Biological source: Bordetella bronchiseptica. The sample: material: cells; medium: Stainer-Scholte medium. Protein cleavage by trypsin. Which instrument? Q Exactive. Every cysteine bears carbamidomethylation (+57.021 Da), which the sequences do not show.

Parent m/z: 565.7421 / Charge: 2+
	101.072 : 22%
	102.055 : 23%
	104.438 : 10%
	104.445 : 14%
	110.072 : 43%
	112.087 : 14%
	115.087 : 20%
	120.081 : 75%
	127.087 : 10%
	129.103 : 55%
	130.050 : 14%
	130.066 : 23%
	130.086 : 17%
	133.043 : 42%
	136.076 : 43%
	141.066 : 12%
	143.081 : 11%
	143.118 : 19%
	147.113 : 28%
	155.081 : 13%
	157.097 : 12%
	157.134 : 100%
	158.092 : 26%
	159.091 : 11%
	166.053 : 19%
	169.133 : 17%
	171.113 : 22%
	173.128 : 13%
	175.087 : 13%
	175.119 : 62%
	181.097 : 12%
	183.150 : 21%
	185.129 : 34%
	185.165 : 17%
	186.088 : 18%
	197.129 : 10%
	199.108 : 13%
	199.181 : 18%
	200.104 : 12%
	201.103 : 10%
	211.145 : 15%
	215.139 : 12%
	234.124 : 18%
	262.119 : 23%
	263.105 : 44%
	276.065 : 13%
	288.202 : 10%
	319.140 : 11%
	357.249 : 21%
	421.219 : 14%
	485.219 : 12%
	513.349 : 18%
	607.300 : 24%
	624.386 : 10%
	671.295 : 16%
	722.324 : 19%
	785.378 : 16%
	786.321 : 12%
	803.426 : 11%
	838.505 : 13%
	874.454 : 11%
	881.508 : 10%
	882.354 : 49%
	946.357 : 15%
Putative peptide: AICDWYM[+15.9949]R - 99%
Precursor mass error: +1.0 ppm
Taxon: Bordetella bronchiseptica
Observed mass: 1129.470 Da
Order taken from the database: A1-I2, Y6-M7
Fragment assignments: immonium R-NH3 112.087; immonium C(cam) 133.043; immonium Y 136.076; a_2 157.134; y_1-NH3 158.092; immonium W 159.091; y_1 175.119; b_2 185.129; y_3-CH4SO 421.219; y_3 485.219; y_4-CH4SO 607.300; y_4 671.295; y_5-CH4SO 722.324; y_5 786.321; y_6-CH4SO 882.354; y_6 946.357